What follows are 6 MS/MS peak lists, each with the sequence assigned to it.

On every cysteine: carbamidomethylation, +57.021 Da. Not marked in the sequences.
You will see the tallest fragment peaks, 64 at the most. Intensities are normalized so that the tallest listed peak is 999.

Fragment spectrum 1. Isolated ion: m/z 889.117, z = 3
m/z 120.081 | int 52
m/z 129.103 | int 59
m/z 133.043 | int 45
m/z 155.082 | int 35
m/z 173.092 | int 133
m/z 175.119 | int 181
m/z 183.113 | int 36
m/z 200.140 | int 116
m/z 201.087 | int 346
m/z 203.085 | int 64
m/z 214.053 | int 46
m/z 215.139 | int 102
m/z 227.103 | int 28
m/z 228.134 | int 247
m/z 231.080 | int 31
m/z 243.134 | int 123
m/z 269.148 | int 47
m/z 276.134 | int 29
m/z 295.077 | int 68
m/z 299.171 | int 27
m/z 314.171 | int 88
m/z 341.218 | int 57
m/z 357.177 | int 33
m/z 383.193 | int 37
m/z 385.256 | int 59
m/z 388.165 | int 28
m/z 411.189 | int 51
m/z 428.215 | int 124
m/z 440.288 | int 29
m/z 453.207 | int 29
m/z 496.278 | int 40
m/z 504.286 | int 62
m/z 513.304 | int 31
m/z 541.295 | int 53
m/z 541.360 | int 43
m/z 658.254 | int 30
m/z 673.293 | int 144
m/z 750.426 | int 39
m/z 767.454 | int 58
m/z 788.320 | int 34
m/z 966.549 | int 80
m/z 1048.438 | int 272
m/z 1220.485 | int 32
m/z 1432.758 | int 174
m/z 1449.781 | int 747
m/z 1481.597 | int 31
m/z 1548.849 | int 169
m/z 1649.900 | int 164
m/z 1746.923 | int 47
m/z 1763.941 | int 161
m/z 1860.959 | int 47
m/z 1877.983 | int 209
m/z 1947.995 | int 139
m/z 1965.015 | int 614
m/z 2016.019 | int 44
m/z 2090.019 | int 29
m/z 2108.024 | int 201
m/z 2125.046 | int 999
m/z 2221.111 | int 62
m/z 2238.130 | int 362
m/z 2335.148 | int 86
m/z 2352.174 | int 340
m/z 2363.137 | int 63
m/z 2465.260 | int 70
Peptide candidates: {"AEINLCSNNTVPLSGEAQPERPLR": 0.99}
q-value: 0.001; Measured neutral mass: 2664.329 Da; Residues the ladder does not order: A1-E2, P12-E16, A17-Q18, P19-E20, P22-L23
What each peak is:
y19 2125.046
y13 1449.781
y18 1965.015
y20 2238.130
b2 201.087
y21 2352.174
internal IN 228.134
y17 1877.983
y19-17 2108.024
y1 175.119
y13-17 1432.758
y14 1548.849
y15 1649.900
y16 1763.941
y18-17 1947.995
a2 173.092
b4 428.215
internal EI 243.134
internal IN-28 200.140
internal EI-28 215.139
b3 314.171
y21-17 2335.148
y8 966.549
y22 2465.260
y20-17 2221.111
y3 385.256
y6 767.454
internal INL 341.218
b5 541.295
b4-17 411.189
y16-17 1746.923
y17-17 1860.959
immonium C(cam) 133.043
y4 541.360
y6-17 750.426
internal EIN 357.177
a5 513.304
internal PE 227.103
internal NLC 388.165

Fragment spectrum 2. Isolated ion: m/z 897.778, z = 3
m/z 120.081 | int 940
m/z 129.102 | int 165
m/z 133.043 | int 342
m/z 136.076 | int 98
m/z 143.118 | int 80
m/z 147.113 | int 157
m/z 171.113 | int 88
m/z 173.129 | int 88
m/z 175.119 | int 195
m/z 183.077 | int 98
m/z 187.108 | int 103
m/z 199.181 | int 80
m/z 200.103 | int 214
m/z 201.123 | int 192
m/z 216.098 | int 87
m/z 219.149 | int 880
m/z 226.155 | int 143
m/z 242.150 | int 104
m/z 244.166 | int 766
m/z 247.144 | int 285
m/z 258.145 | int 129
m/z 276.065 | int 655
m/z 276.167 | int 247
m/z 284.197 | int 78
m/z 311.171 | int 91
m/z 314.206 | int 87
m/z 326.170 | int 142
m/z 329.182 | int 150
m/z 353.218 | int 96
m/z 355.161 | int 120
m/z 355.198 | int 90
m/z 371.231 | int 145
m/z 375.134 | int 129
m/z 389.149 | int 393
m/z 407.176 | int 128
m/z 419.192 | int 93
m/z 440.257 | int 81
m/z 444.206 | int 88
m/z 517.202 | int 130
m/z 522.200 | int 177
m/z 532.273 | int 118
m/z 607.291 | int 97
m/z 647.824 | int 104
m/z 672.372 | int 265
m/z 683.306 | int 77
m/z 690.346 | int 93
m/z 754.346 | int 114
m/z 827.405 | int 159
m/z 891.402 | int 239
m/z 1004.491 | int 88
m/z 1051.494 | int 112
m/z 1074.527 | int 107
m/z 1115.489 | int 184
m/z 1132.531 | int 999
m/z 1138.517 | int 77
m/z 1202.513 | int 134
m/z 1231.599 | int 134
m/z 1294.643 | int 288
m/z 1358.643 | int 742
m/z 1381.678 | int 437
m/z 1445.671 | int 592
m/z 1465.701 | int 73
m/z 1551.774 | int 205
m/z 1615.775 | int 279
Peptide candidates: {"FVCDLQSLLGISPEQLHAM[Oxidation]YEPK": 0.99}
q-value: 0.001; Measured neutral mass: 2690.312 Da; Residues the ladder does not order: F1-V2, L5-L9, G10-I11, P13-Q15, M19-Y20
What each peak is:
immonium F 120.081
a2 219.149
y2 244.166
y11 1358.643
internal CD 276.065
y12 1445.671
y12-64 1381.678
internal CDL 389.149
immonium C(cam) 133.043
y11-64 1294.643
b2 247.144
y14 1615.775
y7 891.402
y14-64 1551.774
internal SL 201.123
b4 522.200
y1-18 129.102
y7-64 827.405
y1 147.113
internal LQS 329.182
internal SLLG 371.231
y2-18 226.155
internal GIS 258.145
internal VCD 375.134
b3 407.176
internal PEQ 355.161
y6 754.346
internal LQ 242.150
y3^2 187.108
immonium Y 136.076
y6-64 690.346
internal LQS-18 311.171
y3-18 355.198
internal LG 171.113
y8 1004.491
internal DLQS 444.206
internal SL-28 173.129
internal QS 216.098
internal SLL 314.206
internal LG-28 143.118
internal LLG 284.197
y5 683.306

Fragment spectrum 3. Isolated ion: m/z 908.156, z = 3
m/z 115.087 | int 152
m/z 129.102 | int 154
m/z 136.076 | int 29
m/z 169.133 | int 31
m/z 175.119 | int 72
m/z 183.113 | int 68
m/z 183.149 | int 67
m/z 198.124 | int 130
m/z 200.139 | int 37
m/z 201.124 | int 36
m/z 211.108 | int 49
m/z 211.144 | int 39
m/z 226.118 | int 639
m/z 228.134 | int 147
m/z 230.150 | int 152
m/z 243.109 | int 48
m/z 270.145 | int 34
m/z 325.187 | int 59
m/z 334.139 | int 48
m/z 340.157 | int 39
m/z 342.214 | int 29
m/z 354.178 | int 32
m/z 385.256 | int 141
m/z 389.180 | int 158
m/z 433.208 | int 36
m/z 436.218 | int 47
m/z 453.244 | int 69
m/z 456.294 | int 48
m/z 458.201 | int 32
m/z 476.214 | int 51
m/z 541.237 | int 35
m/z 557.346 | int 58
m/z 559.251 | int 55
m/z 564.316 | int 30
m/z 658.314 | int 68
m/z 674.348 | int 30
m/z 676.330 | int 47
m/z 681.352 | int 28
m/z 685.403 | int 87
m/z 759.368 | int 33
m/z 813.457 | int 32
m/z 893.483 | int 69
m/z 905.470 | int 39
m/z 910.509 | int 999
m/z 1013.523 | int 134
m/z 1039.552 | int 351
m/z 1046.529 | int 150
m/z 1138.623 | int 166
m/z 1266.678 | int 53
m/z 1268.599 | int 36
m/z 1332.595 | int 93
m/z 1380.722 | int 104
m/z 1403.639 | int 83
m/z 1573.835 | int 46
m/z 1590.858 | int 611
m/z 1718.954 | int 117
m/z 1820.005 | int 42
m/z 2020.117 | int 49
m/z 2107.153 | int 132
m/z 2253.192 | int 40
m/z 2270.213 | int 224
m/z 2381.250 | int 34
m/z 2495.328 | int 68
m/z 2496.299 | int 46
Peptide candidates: {"INPQYSTVTKPINQVEPQQTAPLR": 0.99}
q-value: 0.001; Measured neutral mass: 2721.446 Da; Residues the ladder does not order: I1-N2, T7-V8, P11-I12, Q19-T20, P22-L23
What each peak is:
y8 910.509
internal PQ 226.118
y14 1590.858
y9 1039.552
y20 2270.213
y10 1138.623
internal PQY 389.180
internal TK 230.150
b2 228.134
y3 385.256
y19 2107.153
internal PQ-28 198.124
y15 1718.954
y12 1380.722
y6 685.403
y1 175.119
b4 453.244
y8-17 893.483
y22 2495.328
internal TV-18 183.113
internal PI-28 183.149
b3 325.187
y11 1266.678
internal PQYS 476.214
y18 2020.117
b2-17 211.108
internal NQ 243.109
y4 456.294
internal PQYSTV 676.330
b4-17 436.218
y14-17 1573.835
y16 1820.005
y20-17 2253.192
internal PI 211.144
a2 200.139
internal TV 201.124
internal TAP 270.145
y21-17 2381.250
internal PQQ 354.178
y7 813.457
immonium Y 136.076
internal PINQVE 681.352

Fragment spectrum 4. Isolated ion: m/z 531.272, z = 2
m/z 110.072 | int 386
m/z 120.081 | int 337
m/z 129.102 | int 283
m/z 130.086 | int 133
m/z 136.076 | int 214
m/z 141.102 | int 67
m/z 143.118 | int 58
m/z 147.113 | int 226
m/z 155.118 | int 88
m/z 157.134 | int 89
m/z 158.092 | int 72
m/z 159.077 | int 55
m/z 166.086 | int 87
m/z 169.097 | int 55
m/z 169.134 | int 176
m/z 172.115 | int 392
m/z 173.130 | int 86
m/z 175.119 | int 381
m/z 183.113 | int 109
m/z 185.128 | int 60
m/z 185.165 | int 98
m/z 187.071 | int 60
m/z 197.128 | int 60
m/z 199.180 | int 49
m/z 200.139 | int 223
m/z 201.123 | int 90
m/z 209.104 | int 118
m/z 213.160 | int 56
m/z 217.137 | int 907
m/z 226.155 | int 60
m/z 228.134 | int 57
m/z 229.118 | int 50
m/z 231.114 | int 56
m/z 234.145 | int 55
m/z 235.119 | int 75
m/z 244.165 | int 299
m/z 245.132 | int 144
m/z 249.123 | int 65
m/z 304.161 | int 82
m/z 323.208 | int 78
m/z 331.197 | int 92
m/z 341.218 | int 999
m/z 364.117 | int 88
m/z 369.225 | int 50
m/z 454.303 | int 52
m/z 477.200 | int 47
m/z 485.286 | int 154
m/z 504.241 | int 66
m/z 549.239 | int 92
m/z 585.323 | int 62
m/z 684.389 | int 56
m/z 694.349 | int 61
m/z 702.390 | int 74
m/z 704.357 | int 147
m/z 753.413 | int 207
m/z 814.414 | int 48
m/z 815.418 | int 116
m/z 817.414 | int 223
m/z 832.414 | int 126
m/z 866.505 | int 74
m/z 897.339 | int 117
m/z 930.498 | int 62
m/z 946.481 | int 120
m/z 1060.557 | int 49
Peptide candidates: {"MLDTM[Oxidation]LPPK": 0.99}
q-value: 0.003; Measured neutral mass: 1060.529 Da; Residues the ladder does not order: T4-M5
What each peak is:
y3 341.218
a2 217.137
y2 244.165
y1-18 129.102
y1 147.113
y7 817.414
y7-64 753.413
b2 245.132
y1-17 130.086
internal DTM[Oxidation] 364.117
y3-18 323.208
y6 702.390
y8 930.498
y2-18 226.155
y4 454.303
internal LDTM[Oxidation] 477.200

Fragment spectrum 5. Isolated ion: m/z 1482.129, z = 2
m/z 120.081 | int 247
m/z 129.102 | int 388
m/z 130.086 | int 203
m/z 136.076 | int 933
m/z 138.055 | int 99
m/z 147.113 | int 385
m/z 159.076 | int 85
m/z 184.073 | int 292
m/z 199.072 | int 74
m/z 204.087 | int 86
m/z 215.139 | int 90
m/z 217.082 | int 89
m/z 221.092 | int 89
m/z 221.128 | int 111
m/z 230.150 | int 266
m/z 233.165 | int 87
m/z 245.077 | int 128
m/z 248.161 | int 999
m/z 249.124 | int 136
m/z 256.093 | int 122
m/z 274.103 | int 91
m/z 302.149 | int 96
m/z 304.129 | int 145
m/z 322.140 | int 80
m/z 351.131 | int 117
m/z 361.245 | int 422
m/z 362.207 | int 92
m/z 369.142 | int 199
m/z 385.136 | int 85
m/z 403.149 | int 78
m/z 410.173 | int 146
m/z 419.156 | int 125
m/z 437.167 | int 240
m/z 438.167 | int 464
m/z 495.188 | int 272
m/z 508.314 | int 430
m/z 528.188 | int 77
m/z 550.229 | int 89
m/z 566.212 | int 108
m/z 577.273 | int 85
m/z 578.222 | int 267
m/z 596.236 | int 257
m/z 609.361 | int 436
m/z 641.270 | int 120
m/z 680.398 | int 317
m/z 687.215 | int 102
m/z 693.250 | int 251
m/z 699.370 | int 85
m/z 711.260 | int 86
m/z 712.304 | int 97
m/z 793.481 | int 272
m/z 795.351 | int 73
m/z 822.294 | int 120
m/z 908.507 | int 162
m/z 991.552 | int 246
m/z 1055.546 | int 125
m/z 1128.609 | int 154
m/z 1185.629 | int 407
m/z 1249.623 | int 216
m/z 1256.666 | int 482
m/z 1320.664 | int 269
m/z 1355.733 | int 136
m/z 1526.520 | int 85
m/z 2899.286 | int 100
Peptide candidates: {"[Gln->pyro-Glu]-QYYGTDESGDDDNTVAGHM[Oxidation]DLATFITK": 0.99}
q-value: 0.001; Measured neutral mass: 2962.243 Da; Residues the ladder does not order: Q1-Y3, E7-V15, G17-H18
What each peak is:
y2 248.161
immonium Y 136.076
y12-64 1256.666
b3 438.167
y5 609.361
y4 508.314
y3 361.245
y11-64 1185.629
y1-18 129.102
y1 147.113
y6 680.398
y7 793.481
b4 495.188
y12 1320.664
b5-18 578.222
y2-18 230.150
b5 596.236
b6-18 693.250
immonium F 120.081
y9-64 991.552
internal YGTD 437.167
y11 1249.623
y1-17 130.086
y8 908.507
y10-64 1128.609
a3 410.173
internal YGT-18 304.129
internal TF 249.124
y13-64 1355.733
internal DE 245.077
y9 1055.546
internal GTD-18 256.093
b7-18 822.294
internal TF-28 221.128
internal TFI 362.207
internal GTD 274.103
internal IT 215.139
internal YG 221.092
internal TD 217.082
b6 711.260
internal GT 159.076
b14-18 1526.520
internal YGT 322.140
internal GTDE 403.149
internal TD-18 199.072

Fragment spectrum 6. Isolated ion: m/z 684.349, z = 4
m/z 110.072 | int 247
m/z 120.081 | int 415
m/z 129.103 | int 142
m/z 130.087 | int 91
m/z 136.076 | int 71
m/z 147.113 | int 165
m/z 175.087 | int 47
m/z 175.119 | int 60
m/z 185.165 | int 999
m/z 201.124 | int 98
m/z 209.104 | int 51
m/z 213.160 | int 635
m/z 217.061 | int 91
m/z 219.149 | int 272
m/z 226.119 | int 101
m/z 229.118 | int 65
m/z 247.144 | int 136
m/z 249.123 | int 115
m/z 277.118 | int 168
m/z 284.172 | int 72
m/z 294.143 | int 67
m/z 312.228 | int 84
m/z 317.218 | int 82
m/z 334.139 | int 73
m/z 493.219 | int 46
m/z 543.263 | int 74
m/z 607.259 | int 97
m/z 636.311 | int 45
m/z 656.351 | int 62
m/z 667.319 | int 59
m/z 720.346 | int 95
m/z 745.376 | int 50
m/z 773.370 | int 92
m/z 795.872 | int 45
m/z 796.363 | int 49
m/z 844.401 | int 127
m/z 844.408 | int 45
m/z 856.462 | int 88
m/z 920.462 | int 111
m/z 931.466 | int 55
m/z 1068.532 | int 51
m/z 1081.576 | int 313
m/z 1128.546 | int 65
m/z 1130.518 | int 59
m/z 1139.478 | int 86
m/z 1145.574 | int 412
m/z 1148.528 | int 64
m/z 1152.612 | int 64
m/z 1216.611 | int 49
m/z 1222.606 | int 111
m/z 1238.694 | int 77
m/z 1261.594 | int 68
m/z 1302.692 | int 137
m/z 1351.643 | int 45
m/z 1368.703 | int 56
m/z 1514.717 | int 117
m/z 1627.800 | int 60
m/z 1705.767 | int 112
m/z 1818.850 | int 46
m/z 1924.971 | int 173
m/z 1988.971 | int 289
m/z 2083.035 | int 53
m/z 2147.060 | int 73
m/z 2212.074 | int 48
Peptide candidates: {"VIVFEGTPSAHATAHAPQSLLNGM[Oxidation]NR": 0.90}
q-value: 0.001; Measured neutral mass: 2733.367 Da; Residues the ladder does not order: V1-I2, F4-E5, G6-T7, P8-H15, P17-Q18, S19-L20, G23-N25
What each peak is:
a2 185.165
b2 213.160
immonium F 120.081
y10 1145.574
y10-64 1081.576
y19 1988.971
internal VF-28 219.149
immonium H 110.072
y19-64 1924.971
internal FE 277.118
internal VF 247.144
internal FE-28 249.123
y8 920.462
internal PQ 226.119
internal SL 201.124
y5 607.259
y6 720.346
y8-64 856.462
b3 312.228
y5-64 543.263
y21 2147.060
internal FEG 334.139
y10-17 1128.546
y11-64 1152.612
y6-64 656.351
y1 175.119
y21-64 2083.035
internal AH 209.104
y11 1216.611
y22-64 2212.074
y4 493.219

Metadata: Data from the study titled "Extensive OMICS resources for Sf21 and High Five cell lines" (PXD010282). The study's record names Spodoptera frugiperda and Trichoplusia ni. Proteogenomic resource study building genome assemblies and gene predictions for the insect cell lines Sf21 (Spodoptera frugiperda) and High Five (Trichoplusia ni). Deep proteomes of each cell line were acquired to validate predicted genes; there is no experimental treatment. The enzyme used for digestion was trypsin. Where isotope peaks gave a fragment's charge, it was converted to its singly charged m/z.